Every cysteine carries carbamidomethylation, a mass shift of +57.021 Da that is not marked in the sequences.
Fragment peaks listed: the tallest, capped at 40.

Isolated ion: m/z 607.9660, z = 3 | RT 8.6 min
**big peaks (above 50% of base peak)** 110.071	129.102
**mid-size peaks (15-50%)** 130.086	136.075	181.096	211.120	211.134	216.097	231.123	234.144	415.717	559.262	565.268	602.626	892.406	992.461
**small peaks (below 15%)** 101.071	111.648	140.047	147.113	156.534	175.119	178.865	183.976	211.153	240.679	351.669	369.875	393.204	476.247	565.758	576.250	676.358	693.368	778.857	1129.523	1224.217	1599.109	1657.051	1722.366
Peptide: KHDVNVHSNDSINQSK
Reliability: probable, 90%
Modifications: none | Chemical formula: C74H120N26O28 | Calculated monoisotopic mass: 1820.8765 Da | Mass error: -0.2 ppm | Share of listed intensity explained: 47% | Protein: Alpha-adducin-like (LOC116296815, A0A6P8HWJ8) | Residues: 321-336 | Precursor neutral mass: 1820.876 Da
Identified fragments: 101.07 immonium Q, 110.07 immonium H, 129.10 y1-H2O, 130.09 y1-NH3, 147.11 y1, 234.14 y2, 415.72 b7++, 476.25 y4, 565.27 y10++, 676.36 y6, 693.37 b6, 992.46 y9, 1129.52 y10

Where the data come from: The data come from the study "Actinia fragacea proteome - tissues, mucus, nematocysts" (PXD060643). Taxon: Actinia fragacea. Sample details: material: nematocysts; extract: SDT buffer protein extract, trypsin digest. Proteins were proteolysed with trypsin. MS used: Q Exactive HF.